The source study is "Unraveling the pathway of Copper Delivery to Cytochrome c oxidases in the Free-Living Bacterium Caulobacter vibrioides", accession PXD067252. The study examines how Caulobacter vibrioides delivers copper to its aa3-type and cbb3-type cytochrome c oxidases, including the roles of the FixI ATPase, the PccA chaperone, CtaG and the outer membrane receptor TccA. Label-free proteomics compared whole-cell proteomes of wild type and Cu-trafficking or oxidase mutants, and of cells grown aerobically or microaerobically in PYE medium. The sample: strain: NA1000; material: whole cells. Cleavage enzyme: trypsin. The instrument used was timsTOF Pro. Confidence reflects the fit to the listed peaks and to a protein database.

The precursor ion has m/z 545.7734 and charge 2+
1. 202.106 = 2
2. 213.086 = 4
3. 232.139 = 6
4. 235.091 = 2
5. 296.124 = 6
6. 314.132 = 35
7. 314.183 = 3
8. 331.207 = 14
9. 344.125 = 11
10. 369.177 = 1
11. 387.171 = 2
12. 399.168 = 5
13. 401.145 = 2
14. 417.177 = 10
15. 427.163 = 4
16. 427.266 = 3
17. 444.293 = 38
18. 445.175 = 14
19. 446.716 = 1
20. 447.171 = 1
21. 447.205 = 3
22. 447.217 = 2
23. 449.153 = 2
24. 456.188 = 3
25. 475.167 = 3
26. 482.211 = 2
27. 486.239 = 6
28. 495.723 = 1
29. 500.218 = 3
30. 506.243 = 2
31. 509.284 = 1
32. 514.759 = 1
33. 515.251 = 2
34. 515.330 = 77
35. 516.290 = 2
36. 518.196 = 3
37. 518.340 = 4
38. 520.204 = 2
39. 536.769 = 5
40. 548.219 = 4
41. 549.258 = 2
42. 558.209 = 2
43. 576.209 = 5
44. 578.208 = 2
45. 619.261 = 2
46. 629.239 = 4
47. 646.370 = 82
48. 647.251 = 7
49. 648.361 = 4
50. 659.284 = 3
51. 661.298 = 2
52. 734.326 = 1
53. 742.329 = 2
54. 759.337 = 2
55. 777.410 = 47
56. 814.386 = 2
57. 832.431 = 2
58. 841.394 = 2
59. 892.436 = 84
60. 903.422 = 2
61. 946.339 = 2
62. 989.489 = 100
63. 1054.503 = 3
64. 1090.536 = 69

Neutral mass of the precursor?
Mass (neutral) 1089.532 Da, computed as (m/z − 1.00728) × 2.

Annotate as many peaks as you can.
y_2 232.14
y_3 331.21
y_4 444.29
y_5 515.33
y_6 646.37
y_7 777.41
y_8 892.44
y_9 989.49
b_3 314.13
b_4 445.18
b_5 576.21
b_6 647.25
y_3-NH3 314.18
y_4-NH3 427.27
y_9-H2O++ 486.24
b_3-H2O 296.12
b_4-H2O 427.16
b_5-H2O 558.21
b_6-H2O 629.24
b_7-H2O 742.33
b_8-H2O 841.39
a_4 417.18
a_5 548.22
a_6 619.26
p-H2O++ 536.77
p 1090.54
int(PD) 213.09
int(PDM) 344.13
int(MMAL) 447.21
int(DMMA) 449.15
int(PDMM) 475.17
int(PDMMAL) 659.28

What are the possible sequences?
TPDMMALVGR (confidence 0.99)

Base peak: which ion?
m/z 989.489 represents y_9, namely the last 9 residues (PDMMALVGR), charge 1+.

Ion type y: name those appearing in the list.
y2, y3, y4, y5, y6, y7, y8 and y9.

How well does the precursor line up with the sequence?
Using the theoretical m/z of 545.7728, one obtains an error of +1.1 ppm.

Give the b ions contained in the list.
b3, b4, b5 and b6.